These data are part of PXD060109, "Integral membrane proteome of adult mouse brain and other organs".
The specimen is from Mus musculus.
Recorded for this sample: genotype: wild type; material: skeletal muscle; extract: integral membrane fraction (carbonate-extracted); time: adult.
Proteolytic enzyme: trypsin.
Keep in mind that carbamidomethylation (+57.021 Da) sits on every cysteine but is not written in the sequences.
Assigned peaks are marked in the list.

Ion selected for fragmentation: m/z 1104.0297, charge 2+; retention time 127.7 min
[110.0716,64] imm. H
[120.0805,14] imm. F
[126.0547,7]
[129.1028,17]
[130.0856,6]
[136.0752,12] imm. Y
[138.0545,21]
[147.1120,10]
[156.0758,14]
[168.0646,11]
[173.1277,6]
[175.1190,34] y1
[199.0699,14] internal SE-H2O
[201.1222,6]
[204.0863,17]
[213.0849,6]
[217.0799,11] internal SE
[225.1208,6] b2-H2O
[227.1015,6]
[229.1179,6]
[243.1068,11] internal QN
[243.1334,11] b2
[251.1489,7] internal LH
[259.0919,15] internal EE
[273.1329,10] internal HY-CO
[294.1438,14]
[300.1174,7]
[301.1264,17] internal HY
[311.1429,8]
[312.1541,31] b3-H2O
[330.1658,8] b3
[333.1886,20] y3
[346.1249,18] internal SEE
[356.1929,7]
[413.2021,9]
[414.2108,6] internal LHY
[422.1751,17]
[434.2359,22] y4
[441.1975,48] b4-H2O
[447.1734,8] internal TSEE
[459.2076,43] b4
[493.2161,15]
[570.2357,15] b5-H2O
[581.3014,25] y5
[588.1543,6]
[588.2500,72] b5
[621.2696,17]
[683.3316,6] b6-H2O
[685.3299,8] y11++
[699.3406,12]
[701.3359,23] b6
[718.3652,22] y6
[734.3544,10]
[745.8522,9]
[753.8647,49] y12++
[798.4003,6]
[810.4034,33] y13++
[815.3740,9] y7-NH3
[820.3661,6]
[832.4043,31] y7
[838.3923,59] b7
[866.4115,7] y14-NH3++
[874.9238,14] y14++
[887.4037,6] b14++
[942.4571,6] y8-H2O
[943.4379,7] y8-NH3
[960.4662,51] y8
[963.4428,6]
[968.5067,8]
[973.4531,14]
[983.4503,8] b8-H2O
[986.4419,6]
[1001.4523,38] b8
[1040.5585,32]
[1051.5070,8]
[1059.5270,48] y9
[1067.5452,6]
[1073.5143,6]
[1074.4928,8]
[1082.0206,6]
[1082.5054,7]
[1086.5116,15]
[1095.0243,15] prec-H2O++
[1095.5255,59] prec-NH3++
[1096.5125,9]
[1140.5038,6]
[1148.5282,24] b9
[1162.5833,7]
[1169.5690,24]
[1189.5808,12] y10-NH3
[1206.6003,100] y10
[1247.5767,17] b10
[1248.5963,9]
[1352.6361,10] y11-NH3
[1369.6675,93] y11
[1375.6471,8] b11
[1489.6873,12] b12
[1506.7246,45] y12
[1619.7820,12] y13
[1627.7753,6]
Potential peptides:
1. (+27.99)-ITSEELHYFVQNHFTSAR: probable, 85%
Elemental formula: C99H143N27O31
Calculated monoisotopic mass: 2206.0443 Da
Precursor mass error: +0.2 ppm
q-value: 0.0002
Protein: Cytochrome b-c1 complex subunit 2, mitochondrial (Uqcrc2, Q9DB77)
Species: Mus musculus